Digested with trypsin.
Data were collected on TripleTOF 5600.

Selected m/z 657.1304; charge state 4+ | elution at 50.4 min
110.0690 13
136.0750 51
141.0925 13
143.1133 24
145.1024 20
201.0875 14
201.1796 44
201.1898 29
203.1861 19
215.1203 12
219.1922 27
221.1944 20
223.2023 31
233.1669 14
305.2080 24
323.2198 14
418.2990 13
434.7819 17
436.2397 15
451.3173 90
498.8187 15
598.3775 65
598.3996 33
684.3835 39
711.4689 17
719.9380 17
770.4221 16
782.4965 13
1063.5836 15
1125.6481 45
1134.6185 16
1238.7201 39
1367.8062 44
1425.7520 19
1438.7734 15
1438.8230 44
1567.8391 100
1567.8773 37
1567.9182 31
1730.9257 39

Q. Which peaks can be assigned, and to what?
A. imm. Y 136.0750, internal EA 201.0875, b2^2 434.7819, y1 451.3173, b3^2 498.8187, y2 598.3775, b6^2 684.3835, y3 711.4689, y4 782.4965, b4 1125.6481, b5 1238.7201, b6 1367.8062, b7 1438.8230, b8 1567.8773, b9 1730.9257

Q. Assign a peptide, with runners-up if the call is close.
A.
#1 (itraq8)-MK(itraq8)QELEAEYLAIFK(itraq8): very strong, 99%

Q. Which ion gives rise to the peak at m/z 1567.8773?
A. That peak, m/z 1567.8773, is b8: the first 8 residues (MKQELEAE), charge 1+.

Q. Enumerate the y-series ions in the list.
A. y1, y2, y3 and y4.

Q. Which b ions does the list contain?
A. b2, b3, b4, b5, b6, b7, b8 and b9.